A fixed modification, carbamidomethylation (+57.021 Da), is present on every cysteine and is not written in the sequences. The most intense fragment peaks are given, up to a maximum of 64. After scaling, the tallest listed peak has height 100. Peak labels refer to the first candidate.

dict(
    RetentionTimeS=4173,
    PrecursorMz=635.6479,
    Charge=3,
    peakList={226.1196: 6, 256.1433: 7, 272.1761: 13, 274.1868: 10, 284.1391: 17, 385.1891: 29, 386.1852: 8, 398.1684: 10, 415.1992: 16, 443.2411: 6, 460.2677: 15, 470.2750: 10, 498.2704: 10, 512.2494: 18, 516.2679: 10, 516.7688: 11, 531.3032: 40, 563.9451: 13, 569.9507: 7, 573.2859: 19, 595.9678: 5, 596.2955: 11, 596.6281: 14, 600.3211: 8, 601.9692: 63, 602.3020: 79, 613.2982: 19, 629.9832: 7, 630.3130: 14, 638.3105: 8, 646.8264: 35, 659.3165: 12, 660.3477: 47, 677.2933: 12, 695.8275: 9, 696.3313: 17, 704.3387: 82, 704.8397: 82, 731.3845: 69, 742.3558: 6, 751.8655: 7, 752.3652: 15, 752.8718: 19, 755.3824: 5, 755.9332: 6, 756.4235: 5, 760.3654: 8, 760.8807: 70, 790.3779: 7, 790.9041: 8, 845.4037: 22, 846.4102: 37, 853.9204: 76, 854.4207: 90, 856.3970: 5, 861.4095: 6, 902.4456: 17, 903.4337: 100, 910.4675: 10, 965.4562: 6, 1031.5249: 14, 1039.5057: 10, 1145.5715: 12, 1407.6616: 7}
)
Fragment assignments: 274.1868 (y2 +VR), 460.2677 (y3 +W), 531.3032 (y4 +A), 660.3477 (y5 +E), 731.3845 (y6 +A), 846.4102 (y7 +D), 903.4337 (y8 +G), 1031.5249 (y9 +K), 516.2679 (y9++), 1145.5715 (y10 +N), 573.2859 (y10++), 646.8264 (y11++ +F), 1407.6616 (y12 +D), 704.3387 (y12++), 760.8807 (y13++ +I), 853.9204 (y14++ +W), 902.4456 (y15++ +P), 601.9692 (y15+++), 385.1891 (b3 +TPW), 498.2704 (b4 +I), 613.2982 (b5 +D), 760.3654 (b6 +F), 443.2411 (y3-NH3), 415.1992 (y7-NH3++), 638.3105 (y11-NH3++), 695.8275 (y12-NH3++), 751.8655 (y13-H2O++), 752.3652 (y13-NH3++), 845.4037 (y14-NH3++), 742.3558 (b6-H2O), 856.3970 (b7-H2O), 470.2750 (a4), 256.1433 (internal PW-CO), 284.1391 (internal PW), 512.2494 (internal PWID), 659.3165 (internal PWIDF), 516.7688 (y9++ isotope), 602.3020 (y15+++ isotope), 704.8397 (y12++ isotope), 752.8718 (y13-NH3++ isotope), 854.4207 (y14++ isotope)
Assignment: TPWIDFNKGDAEAWVR [very strong, 99%]
Modifications: none
Chemical formula: C88H125N23O25
Precursor mass error: +0.1 ppm
Matched intensity: 86%
Bond coverage: 14 of 15
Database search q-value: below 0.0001

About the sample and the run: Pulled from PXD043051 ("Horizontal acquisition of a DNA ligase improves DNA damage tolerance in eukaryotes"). The sample material stems from Adineta vaga. Conditions of this sample: material: whole animal soluble protein extract. The digestion used trypsin. Data acquired on timsTOF Pro.